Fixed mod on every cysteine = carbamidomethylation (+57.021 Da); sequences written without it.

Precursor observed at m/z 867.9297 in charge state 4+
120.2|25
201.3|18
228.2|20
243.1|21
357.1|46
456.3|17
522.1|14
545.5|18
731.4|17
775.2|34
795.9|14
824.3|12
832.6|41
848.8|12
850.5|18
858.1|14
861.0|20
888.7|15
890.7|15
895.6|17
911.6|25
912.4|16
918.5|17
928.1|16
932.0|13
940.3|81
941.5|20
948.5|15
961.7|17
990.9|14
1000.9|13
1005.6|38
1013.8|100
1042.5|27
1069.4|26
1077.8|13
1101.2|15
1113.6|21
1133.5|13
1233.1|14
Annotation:
m/z 961.7: y9+
m/z 1133.5: y11+ +GD
m/z 731.4: y15++
m/z 775.2: y16++ +S
m/z 832.6: y17++ +D
m/z 911.6: y19++ +SA
m/z 940.3: y20++ +G
m/z 1013.8: y21++ +F
m/z 1077.8: y22++ +Q
m/z 1005.6: y30+++
m/z 228.2: b2+ +[Carbamyl]-AL
m/z 357.1: b3+ +E
m/z 456.3: b4+ +V
m/z 1042.5: b9+
m/z 522.1: b9++
m/z 1113.6: b10+ +A
m/z 795.9: b14++
m/z 120.2: Imm-F
Call: [Carbamyl]-ALEVAEEKEAMAQFGSADSGASLGDILGAAFNKK, probability 35%
Neutral mass: 3467.690 Da

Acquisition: The biological source of the sample is Methylorubrum extorquens PA1. The sample: strain: PA1; material: bacterial cells. Digested with trypsin. Instrument and fragmentation method: Orbitrap Fusion, HCD. Fragment masses are of low resolution, good to about 0.5 m/z.